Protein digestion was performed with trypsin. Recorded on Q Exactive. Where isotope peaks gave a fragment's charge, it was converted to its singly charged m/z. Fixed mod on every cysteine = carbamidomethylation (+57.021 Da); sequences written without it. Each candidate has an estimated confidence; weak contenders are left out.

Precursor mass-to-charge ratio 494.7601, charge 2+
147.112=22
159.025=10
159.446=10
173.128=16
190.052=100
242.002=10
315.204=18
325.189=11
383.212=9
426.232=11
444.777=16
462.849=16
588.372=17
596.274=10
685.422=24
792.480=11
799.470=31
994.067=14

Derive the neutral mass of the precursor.
It is 987.506 Da, since (m/z − 1.00728) × 2 gives that value.

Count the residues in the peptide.
Peptide length = 8 residues.

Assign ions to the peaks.
147.112 y1 | 190.052 b1 | 325.189 int(NPI) | 426.232 int(NPIT) | 588.372 y5 | 685.422 y6 | 799.470 y7

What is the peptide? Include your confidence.
(+42.01)-M(+15.99)NPITNIK, 99%

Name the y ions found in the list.
y1, y5, y6 and y7.

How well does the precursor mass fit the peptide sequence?
The m/z calculates to 494.7602, so the error is -0.3 ppm.

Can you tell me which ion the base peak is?
The signal at m/z 190.052 is annotated b1: the first residue (M), charge 1+.

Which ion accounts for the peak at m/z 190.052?
The annotation at m/z 190.052 is b1, which stands for the first residue (M), charge 1+.